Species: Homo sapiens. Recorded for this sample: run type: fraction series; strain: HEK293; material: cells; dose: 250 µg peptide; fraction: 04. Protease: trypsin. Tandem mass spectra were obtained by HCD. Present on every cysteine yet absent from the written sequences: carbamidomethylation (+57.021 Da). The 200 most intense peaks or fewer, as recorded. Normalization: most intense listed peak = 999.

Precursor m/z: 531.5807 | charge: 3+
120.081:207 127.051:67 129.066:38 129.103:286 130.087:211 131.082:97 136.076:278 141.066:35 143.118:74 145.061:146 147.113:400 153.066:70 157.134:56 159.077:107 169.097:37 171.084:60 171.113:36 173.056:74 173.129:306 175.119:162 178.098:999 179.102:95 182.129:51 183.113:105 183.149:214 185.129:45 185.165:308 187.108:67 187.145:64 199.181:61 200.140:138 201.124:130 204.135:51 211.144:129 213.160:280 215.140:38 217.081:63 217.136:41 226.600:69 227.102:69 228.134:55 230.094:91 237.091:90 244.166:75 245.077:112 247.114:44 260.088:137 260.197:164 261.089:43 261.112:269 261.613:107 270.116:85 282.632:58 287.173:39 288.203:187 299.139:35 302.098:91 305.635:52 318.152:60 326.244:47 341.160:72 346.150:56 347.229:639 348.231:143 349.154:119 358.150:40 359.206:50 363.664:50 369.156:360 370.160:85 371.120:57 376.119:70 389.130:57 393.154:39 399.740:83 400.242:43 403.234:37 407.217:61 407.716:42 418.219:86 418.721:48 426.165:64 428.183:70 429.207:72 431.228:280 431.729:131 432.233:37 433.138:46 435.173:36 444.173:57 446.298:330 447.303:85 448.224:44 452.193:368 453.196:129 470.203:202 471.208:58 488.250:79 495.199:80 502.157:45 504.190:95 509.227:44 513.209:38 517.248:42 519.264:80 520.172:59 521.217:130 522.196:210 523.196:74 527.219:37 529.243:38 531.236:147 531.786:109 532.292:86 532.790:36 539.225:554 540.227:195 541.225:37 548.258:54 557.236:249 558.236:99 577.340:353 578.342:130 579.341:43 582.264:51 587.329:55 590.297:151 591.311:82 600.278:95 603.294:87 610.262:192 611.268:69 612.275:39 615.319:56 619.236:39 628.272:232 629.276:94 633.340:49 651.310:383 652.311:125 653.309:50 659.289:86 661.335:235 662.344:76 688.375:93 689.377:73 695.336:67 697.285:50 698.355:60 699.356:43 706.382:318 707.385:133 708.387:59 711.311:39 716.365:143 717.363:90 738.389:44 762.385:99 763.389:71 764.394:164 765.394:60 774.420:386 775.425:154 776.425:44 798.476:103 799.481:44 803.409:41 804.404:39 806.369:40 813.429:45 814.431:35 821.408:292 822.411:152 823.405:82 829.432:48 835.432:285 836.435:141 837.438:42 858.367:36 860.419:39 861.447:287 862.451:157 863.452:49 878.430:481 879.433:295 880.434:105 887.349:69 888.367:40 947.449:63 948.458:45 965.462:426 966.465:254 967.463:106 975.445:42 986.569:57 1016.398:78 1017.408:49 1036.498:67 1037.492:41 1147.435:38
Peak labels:
147.11 y1
260.20 y2
347.23 y3
446.30 y4
577.34 y5
706.38 y6
821.41 y7
878.43 y8
965.46 y9
1036.50 y10
887.35 b8
1147.44 b10
129.10 y1-H2O
130.09 y1-NH3
215.14 y4-NH3(2+)
688.38 y6-H2O
860.42 y8-H2O
947.45 y9-H2O
697.29 b6-H2O
260.09 int SGD
302.10 int GDE
376.12 int DEM
389.13 int SGDE
433.14 int GDEM
136.08 immonium Y
261.09 int SGD isotope
348.23 y3 isotope
447.30 y4 isotope
578.34 y5 isotope
579.34 y5 2nd isotope
689.38 y6-H2O isotope
707.39 y6 isotope
708.39 y6 2nd isotope
822.41 y7 isotope
879.43 y8 isotope
880.43 y8 2nd isotope
948.46 y9-H2O isotope
966.47 y9 isotope
967.46 y9 2nd isotope
Suggested sequence: (ac)-YYTSASGDEMVSLK
Confidence: probable
Modified residues: acetylation on the N-terminus | Calculated monoisotopic mass: 1591.7076 Da | Error: +8.0 ppm | Cleavages seen: 10 of 13 | Source protein: Heat shock protein HSP 90-alpha (HSP90AA1, P07900) | Organism: Homo sapiens | Measured neutral mass: 1591.720 Da | Stretches of unproven order: Y1-S4